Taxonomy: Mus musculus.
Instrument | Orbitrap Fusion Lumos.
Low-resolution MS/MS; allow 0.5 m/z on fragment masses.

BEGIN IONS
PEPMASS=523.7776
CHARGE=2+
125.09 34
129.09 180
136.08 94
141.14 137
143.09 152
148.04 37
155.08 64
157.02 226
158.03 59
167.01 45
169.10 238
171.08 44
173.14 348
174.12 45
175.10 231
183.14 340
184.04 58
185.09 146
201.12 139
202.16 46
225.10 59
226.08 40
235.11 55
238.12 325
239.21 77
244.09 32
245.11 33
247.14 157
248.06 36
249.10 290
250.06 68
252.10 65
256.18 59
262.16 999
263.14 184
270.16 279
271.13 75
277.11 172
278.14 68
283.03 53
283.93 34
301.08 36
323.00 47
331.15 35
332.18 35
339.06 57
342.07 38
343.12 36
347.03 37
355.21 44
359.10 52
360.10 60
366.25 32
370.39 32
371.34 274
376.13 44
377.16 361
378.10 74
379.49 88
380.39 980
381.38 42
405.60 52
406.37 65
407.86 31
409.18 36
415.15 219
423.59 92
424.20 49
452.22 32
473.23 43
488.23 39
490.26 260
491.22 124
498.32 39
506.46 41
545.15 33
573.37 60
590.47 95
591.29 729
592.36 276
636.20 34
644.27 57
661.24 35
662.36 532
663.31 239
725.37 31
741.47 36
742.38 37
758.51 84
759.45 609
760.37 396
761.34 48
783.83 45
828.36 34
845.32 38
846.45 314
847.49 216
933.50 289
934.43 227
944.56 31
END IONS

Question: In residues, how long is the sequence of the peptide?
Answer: The peptide is 9 residues long.

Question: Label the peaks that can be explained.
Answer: y1 +R at 175.10 | y6 at 759.45 | y6^2 at 380.39 | y7 +S at 846.45 | y8 +S at 933.50 | b2 +LS at 201.12 | y1-H2O at 157.02 | y4-NH3 at 498.32 | y6-H2O at 741.47 | y6-NH3 at 742.38 | y7-H2O at 828.36 | b2-H2O at 183.14 | b3-H2O at 270.16 | a2 at 173.14 | y7 13C at 847.49

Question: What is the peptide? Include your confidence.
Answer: LSSDEAVK[Acetyl]R
ID confidence: 0.98

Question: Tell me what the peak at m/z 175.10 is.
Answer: What appears at m/z 175.10 is y1, namely the last residue (R), charge 1+.